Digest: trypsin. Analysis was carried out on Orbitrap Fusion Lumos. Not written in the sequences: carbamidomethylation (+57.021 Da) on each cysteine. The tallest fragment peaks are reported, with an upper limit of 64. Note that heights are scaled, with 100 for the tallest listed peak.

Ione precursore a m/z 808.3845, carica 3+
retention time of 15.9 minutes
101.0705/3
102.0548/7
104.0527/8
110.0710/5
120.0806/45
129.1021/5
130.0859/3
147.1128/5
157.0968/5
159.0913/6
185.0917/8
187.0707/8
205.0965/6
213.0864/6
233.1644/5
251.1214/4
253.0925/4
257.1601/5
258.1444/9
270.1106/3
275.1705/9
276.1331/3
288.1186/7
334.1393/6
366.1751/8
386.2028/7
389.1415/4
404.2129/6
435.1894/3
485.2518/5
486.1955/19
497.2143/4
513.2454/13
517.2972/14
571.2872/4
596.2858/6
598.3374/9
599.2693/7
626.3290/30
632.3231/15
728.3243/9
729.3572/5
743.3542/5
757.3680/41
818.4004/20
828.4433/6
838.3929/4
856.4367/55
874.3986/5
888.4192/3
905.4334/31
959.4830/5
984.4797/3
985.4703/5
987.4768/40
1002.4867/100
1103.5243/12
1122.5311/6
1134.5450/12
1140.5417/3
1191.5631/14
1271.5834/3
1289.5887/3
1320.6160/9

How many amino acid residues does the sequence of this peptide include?
Its length is 20 residues.

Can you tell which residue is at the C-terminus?
Lysine (K)

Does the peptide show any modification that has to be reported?
Nope.

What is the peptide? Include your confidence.
FIDHLMVMFGETPSWDLEQK (confidence 99%)

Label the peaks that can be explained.
147.1128: y1 +K
275.1705: y2 +Q
404.2129: y3 +E
517.2972: y4 +L
632.3231: y5 +D
818.4004: y6 +W
905.4334: y7 +S
1002.4867: y8 +P
1103.5243: y9 +T
1289.5887: y11 +GE
513.2454: b4
626.3290: b5 +L
757.3680: b6 +M
856.4367: b7 +V
987.4768: b8 +M
1134.5450: b9 +F
1191.5631: b10 +G
596.2858: b10^2+
1320.6160: b11 +E
129.1021: y1-18
130.0859: y1-17
257.1601: y2-18
258.1444: y2-17
386.2028: y3-18
984.4797: y8-18
1271.5834: y11-18
233.1644: a2
485.2518: a4
598.3374: a5
828.4433: a7
959.4830: a8
157.0968: int PS-28
185.0917: int PS
187.0707: int GE
205.0965: int FG
253.0925: int DH
288.1186: int GET
334.1393: int FGE
366.1751: int IDH
389.1415: int SWD
435.1894: int FGET
486.1955: int PSWD
497.2143: int DHLM
728.3243: int PSWDLE
101.0705: imm. Q
102.0548: imm. E
104.0527: imm. M
110.0710: imm. H
120.0806: imm. F
159.0913: imm. W

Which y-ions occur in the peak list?
y1, y2, y3, y4, y5, y6, y7, y8, y9 and y11.

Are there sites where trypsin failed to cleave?
The peptide contains none.